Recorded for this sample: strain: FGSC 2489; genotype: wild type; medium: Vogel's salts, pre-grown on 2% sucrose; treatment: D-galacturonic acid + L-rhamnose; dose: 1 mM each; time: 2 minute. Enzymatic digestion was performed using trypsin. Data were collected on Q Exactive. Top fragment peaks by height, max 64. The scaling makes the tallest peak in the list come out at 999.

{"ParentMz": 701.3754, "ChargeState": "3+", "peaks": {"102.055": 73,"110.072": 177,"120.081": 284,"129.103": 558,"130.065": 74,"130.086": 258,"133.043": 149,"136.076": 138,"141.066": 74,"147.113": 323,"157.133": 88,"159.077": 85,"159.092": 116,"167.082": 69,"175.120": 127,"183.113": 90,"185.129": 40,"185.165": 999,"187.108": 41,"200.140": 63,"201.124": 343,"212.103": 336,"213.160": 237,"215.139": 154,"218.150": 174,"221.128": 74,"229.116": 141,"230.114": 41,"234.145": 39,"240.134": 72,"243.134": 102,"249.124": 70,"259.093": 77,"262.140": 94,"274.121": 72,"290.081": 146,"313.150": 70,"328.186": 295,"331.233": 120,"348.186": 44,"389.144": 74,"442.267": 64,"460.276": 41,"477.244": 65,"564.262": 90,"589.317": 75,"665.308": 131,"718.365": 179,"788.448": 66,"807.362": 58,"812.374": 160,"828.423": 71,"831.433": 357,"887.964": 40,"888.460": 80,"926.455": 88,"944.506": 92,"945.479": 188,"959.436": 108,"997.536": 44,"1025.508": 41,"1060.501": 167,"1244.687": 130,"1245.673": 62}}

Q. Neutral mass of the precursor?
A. 2101.104 Da = 3 × (m/z − 1.00728).

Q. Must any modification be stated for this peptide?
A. Yes. Present: carbamidomethylation on C5.

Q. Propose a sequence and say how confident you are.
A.
1. IVDIC(cam)EKGDKLIEEELAK: 99%

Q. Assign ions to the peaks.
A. {"102.055": "imm E", "129.103": "y(1)-H2O", "130.086": "y(1)-NH3", "133.043": "imm C(cam)", "147.113": "y(1)", "157.133": "internal-LA-CO", "185.129": "internal-LA", "185.165": "a(2)", "200.140": "y(2)-H2O", "201.124": "y(2)-NH3", "213.160": "b(2)", "215.139": "internal-IE-CO", "218.150": "y(2)", "229.116": "internal-DI", "243.134": "internal-IE", "259.093": "internal-EE", "274.121": "internal-IC(cam)", "290.081": "internal-C(cam)E", "328.186": "b(3)", "331.233": "y(3)", "442.267": "y(4)-H2O", "460.276": "y(4)", "589.317": "y(5)", "718.365": "y(6)", "887.964": "y(15)²⁺", "888.460": "y(15)²⁺ iso1", "945.479": "y(16)²⁺", "1244.687": "y(11)"}

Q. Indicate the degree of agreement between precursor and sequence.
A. Expected m/z 701.3732; deviation +3.2 ppm.

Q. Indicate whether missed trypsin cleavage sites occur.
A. After K7 and K10; 2 in total.